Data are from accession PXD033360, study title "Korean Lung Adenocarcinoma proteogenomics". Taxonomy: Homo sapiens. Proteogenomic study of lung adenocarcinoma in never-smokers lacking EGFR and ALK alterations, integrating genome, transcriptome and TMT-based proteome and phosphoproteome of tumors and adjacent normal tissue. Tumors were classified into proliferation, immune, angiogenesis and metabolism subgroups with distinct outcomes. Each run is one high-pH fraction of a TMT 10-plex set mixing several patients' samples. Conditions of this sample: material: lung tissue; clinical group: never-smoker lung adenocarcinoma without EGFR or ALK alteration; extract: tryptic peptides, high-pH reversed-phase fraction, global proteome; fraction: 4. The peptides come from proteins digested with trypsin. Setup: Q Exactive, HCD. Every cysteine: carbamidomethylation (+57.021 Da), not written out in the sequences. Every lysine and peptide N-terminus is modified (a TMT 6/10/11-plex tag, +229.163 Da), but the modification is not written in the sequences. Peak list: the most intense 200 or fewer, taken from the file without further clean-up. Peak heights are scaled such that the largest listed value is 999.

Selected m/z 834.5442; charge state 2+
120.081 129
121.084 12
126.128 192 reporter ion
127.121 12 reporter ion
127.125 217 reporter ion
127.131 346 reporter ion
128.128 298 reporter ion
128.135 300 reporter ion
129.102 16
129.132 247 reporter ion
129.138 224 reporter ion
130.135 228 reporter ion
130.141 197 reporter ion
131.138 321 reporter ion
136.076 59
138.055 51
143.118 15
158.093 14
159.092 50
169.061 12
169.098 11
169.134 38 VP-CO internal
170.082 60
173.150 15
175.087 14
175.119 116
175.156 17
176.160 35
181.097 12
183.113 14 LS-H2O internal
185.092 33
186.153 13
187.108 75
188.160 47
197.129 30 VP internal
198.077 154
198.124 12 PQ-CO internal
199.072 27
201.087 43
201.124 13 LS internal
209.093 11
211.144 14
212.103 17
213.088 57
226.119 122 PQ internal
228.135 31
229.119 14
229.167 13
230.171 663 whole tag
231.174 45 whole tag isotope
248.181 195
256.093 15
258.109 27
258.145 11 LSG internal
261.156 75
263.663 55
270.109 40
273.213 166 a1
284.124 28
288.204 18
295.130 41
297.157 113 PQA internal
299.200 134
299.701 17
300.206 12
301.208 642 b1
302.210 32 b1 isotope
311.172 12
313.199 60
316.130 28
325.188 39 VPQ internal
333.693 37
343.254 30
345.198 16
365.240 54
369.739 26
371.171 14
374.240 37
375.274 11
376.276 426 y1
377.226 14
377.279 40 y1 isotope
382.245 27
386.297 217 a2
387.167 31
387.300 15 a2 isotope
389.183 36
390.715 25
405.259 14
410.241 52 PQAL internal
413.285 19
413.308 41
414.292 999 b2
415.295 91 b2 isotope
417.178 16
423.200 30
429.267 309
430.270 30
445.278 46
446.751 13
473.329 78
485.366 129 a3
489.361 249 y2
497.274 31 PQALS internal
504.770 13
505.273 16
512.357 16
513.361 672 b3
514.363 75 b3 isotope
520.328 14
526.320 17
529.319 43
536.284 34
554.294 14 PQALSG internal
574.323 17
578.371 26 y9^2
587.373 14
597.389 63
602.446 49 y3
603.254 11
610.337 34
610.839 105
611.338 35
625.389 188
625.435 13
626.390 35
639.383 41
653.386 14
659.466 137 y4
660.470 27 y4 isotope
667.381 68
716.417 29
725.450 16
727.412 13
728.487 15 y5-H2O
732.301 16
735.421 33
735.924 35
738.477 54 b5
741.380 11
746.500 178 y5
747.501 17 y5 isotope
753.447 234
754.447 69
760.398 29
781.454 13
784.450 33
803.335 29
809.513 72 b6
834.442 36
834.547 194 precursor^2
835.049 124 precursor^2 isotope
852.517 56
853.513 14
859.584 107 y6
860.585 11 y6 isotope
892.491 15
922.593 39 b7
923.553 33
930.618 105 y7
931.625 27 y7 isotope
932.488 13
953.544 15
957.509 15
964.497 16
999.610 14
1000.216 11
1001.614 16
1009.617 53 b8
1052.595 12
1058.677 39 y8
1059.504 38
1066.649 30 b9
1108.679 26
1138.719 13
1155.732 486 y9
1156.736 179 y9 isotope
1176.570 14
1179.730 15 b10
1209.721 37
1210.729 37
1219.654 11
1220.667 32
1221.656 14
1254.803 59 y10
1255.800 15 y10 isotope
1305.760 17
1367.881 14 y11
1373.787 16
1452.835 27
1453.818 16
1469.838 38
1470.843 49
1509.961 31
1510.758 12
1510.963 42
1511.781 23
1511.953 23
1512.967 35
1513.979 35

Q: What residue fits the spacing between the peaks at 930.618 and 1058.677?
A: The observed gap, 128.059, agrees with the residue mass of glutamine (Q), 128.059.

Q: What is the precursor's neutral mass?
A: 1667.074 Da, i.e. (m/z − 1.00728) × 2.

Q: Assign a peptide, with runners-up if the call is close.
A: AIVPQALSGIIK [firm]